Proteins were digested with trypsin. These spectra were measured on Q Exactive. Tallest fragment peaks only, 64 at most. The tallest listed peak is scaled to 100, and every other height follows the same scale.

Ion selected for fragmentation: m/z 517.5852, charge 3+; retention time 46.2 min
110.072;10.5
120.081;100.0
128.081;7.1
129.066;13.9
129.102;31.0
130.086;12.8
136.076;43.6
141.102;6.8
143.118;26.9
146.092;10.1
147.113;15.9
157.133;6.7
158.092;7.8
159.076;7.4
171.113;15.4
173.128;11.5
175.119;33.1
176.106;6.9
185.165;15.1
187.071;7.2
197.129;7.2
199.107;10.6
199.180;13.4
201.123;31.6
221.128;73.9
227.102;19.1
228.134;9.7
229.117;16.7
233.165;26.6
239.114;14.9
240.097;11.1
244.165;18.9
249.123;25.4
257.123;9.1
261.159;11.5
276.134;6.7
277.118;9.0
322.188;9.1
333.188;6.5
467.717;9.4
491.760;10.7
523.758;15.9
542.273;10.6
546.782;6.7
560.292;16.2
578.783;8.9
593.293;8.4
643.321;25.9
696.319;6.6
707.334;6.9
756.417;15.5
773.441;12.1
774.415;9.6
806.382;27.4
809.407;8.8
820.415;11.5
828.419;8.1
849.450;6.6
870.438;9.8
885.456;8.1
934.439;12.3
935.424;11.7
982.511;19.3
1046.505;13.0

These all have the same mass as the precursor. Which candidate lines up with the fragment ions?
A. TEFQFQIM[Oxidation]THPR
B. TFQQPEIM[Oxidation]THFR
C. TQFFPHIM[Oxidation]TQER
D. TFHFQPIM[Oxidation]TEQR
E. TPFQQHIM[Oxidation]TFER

B fits best.

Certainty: 0.99
Annotated peaks:
110.072  H immonium
120.081  F immonium
158.092  y1-NH3+
175.119  y1+
221.128  a2+
249.123  b2+
322.188  y2+
491.760  y8-CH4SO++
523.758  y8++
560.292  y4+
578.783  y9-H2O++
707.334  y5+
756.417  y6-CH4SO+
820.415  y6+
885.456  y7-CH4SO+
982.511  y8-CH4SO+
1046.505  y8+